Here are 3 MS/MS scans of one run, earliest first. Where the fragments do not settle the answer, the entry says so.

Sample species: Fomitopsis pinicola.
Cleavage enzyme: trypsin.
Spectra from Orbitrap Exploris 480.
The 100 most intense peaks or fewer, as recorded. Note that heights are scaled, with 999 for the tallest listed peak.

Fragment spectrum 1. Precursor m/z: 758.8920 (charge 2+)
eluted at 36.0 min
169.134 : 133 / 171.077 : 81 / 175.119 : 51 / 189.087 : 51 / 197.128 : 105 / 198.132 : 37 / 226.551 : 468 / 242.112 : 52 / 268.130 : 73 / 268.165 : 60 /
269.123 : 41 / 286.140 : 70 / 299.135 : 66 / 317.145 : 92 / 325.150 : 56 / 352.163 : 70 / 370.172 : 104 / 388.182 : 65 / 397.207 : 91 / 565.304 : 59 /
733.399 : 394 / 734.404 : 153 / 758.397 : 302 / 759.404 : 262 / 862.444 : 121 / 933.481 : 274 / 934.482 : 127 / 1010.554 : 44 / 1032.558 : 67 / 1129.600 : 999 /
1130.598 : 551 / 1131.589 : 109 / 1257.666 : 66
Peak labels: [(169.134, "int PV-CO"), (171.077, "b2-H2O"), (175.119, "y1"), (189.087, "b2"), (197.128, "int PV"), (198.132, "int PV iso1"), (242.112, "b3-H2O"), (268.165, "int APV"), (299.135, "b4-H2O"), (317.145, "b4"), (370.172, "b5-H2O"), (388.182, "b5"), (397.207, "int PVAE"), (565.304, "y10(2+)"), (733.399, "y6"), (734.404, "y6 iso1"), (862.444, "y7"), (933.481, "y8"), (934.482, "y8 iso1"), (1032.558, "y9"), (1129.600, "y10"), (1130.598, "y10 iso1"), (1257.666, "y12")]
Peptide call: TSAGAPVAEPYAVQR (99%)
Theoretical neutral mass: 1515.7682 Da | Cleavage: one end was not made by the enzyme

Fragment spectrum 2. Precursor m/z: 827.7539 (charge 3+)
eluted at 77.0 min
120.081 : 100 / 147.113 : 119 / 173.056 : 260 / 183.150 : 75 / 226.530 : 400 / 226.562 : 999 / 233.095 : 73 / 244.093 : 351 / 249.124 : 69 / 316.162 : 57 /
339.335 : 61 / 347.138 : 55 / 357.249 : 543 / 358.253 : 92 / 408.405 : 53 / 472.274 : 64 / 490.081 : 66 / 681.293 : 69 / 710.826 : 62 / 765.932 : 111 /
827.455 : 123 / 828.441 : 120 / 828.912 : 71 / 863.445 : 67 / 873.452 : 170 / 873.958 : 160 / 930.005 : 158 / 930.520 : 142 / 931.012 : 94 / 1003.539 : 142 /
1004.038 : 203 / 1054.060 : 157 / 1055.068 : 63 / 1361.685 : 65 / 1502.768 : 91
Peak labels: [(120.081, "Imm-F"), (147.113, "y1"), (173.056, "b2"), (233.095, "int MT"), (244.093, "b3"), (249.124, "int TF"), (357.249, "y3"), (358.253, "y3 iso1"), (873.452, "y16(2+)"), (873.958, "y16(2+) iso1"), (930.005, "y17(2+)"), (1003.539, "y18(2+)"), (1004.038, "y18(2+) iso1"), (1054.060, "y19(2+)")]
Peptide call: DGAMTFISQGARPN[Deamidated]YQSSLVPLK (35%); DGAMTFISQGARPNYQ[Deamidated]SSLVPLK (25%); DGAMTFISQ[Deamidated]GARPNYQSSLVPLK (20%)

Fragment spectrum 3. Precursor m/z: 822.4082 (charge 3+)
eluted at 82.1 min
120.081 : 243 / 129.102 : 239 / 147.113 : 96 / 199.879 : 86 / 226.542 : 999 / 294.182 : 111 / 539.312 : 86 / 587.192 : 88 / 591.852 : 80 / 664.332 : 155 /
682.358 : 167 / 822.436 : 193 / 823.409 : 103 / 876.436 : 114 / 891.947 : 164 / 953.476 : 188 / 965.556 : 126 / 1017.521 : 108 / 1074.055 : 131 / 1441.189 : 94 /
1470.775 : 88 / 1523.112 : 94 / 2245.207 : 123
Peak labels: [(120.081, "Imm-F"), (129.102, "y1-H2O"), (147.113, "y1"), (294.182, "y2"), (664.332, "b6-H2O"), (682.358, "y6"), (891.947, "b16(2+)")]
Peptide call: QPLLDDPNINKDGTFNPFGSFK with an M+1 precursor (60%)